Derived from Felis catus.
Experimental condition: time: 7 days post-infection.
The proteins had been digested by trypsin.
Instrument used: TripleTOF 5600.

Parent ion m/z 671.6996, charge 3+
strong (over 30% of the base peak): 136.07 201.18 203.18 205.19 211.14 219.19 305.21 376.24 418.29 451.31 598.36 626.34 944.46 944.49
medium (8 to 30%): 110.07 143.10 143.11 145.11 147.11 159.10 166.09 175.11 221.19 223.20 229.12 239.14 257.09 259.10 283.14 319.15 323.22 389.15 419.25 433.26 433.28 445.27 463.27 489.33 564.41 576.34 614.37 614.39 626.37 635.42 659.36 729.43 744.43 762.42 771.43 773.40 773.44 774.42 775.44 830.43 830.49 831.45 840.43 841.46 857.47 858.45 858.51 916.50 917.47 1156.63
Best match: (itraq8)-ASYFGNLVQDYK(itraq8) (confidence 0.99)
Mods: an iTRAQ 8-plex tag on the N-terminus and an iTRAQ 8-plex tag on K12 | Formula: C79[13C]14H141N21[15N]2O26 | Monoisotopic mass: 2012.0829 Da | Error: -2.9 ppm | Share of listed intensity explained: 33% | Bond coverage: 9 of 11 | From protein: Ras and Rab interactor 3 (RIN3, A0ABI7XJG7) | Location: 635-646 | Organism: Felis catus | Order not fixed by the main ion series: L7-V8, Q9-D10
Ion assignments: 451.31 = y1, 614.39 = y2, 857.47 = y4, 376.24 = b1, 463.27 = b2, 626.34 = b3, 773.40 = b4, 830.43 = b5, 944.49 = b6, 1156.63 = b8, 840.43 = y4-17, 445.27 = b2-18, 598.36 = a3, 136.07 = Imm-Y, 305.21 = tag ion